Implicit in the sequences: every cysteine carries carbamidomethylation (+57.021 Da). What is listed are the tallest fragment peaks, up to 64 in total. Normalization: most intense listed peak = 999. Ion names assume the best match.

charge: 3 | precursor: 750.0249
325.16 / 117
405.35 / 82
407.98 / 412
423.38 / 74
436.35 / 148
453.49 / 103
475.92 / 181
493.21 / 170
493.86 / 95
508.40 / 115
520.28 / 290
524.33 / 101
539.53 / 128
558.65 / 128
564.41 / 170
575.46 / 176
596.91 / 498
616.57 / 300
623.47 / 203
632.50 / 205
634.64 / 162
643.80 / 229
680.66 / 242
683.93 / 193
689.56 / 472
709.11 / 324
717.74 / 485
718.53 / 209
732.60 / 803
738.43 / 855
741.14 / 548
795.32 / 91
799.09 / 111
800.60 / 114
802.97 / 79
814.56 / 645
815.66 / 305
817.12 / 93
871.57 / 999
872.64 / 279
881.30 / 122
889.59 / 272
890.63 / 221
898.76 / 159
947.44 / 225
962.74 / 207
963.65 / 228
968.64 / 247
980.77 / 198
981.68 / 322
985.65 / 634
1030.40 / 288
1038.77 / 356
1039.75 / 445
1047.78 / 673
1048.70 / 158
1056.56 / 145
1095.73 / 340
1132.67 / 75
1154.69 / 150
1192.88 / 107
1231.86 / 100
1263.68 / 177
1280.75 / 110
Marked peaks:
y7^2 407.98
a4 423.38
y4-NH3 or y8^2 436.35
y4 453.49
b9^2 539.53
b10^2 596.91
y5 616.57
b11-H2O^2 623.47
b11^2 632.50
b12^2 689.56
b13-H2O^2 709.11
b7 800.60
y7 814.56
y7+i 815.66
b15^2 817.12
y8 871.57
y8+i 872.64
b16-H2O^2 889.59
b16^2 898.76
b17^2 962.74
b8 963.65
y9-NH3 968.64
y9 985.65
b19-H2O^2 1038.77
b19^2 1047.78
y10 1056.56
y11-NH3 1154.69
b11 1263.68
Suggested sequence: VTHISMMYNDANGPTYQAVK(+8.01)
Reliability: 0.99
Also possible: none
Matched intensity: 51%
Bonds covered: 11 of 19
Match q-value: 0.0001
From protein: Uncharacterized protein (NWMN_0585, A0A0H3KET4)
Position in protein: 100-119
Protein's organism: Staphylococcus aureus
Residues whose order the peaks leave open: V1-M7, P14-T15, A18-V19

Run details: Biological source: Staphylococcus aureus subsp. aureus str. Newman. Recorded for this sample: strain: Newman; material: cells; medium: chemically defined medium without methionine; treatment: methionine addition after methionine deprivation; dose: 10 mM methionine. The proteins underwent trypsin digestion. Fragments were measured at unit resolution, so match them within 0.5 m/z.